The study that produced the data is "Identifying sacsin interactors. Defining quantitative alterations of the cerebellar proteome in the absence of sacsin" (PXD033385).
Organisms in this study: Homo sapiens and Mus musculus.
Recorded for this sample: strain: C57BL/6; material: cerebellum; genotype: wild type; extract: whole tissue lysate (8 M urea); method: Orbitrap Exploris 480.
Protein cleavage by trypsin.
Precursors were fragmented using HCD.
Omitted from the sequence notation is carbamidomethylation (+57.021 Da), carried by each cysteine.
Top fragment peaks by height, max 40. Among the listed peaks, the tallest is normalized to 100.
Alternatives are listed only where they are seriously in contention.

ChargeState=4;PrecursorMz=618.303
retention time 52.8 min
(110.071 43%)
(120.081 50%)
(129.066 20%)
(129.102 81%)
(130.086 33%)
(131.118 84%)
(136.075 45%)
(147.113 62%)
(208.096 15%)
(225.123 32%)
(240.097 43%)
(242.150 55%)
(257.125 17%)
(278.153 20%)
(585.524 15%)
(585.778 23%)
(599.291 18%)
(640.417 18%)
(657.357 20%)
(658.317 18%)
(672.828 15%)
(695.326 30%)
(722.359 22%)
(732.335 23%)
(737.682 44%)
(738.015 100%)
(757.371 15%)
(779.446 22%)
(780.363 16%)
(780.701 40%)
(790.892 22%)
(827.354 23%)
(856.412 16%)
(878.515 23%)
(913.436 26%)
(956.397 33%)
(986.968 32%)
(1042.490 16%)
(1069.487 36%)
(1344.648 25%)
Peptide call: LQQQFNMHVFKLEQEEYMK
Confidence: very high, 99%
PTMs: none; Intensity explained: 57%; Backbone bonds with an ion: 13 of 18; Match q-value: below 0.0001
Fragment matches:
ion	m/z
y1	147.113
y2	278.153
y6	827.354
y7	956.397
y8	1069.487
y9++	599.291
y10	1344.648
y10++	672.828
y11++	722.359
y12++	790.892
y13++	856.412
y14++	913.436
y15++	986.968
y15+++	658.317
b2	242.150
y1-H2O	129.102
y1-NH3	130.086
y16-NH3++	1042.490
b2-NH3	225.123
int(QQ)	257.125
immonium H	110.071
immonium F	120.081
immonium Y	136.075